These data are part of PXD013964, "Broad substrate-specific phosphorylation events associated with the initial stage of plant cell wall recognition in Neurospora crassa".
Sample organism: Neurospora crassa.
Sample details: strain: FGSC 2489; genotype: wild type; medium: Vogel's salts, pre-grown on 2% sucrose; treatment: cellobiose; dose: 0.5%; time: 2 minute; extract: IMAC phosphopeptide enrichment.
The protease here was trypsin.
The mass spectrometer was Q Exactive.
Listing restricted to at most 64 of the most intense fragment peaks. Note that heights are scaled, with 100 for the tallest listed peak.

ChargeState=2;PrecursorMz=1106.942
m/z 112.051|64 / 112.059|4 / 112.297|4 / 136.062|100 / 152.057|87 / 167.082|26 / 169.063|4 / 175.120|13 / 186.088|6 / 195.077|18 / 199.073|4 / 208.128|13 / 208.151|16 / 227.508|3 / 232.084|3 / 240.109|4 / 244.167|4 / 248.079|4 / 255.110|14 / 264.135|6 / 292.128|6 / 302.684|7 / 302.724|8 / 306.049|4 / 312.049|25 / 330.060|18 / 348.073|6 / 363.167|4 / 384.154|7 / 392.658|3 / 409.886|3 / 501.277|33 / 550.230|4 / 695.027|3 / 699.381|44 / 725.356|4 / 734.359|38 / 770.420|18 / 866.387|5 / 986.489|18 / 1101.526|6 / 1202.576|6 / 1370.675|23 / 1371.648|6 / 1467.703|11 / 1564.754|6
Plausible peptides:
1. ANS[+79.9663]EPS[+79.9663]PPATDSEAPTPQTR (near certain, 99%)
Molecular formula: C84H135N25O41P2 | Theoretical neutral mass: 2211.8723 Da | Explained intensity: 35% | Backbone bonds with an ion: 11 of 19 | Source protein: Proteophosphoglycan 5 (NCU06223, Q7SBT2) | Residues: 260-279 | Species: Neurospora crassa | Neutral mass: 2211.869 Da | Residues the ladder does not order: A1-N2, S3-E4, P5-S6, P8-A9, S12-E13, P15-T16, P17-T19
Matched peaks: 175.120 y1 | 501.277 y4 | 699.381 y6 | 770.420 y7 | 986.489 y9 | 1101.526 y10 | 1202.576 y11 | 1370.675 y13 | 1467.703 y14 | 734.359 y14++ | 866.387 y16++ | 186.088 b2 | 725.356 y14-H2O++ | 169.063 b2-NH3 | 255.110 b3-H3PO4 | 384.154 b4-H3PO4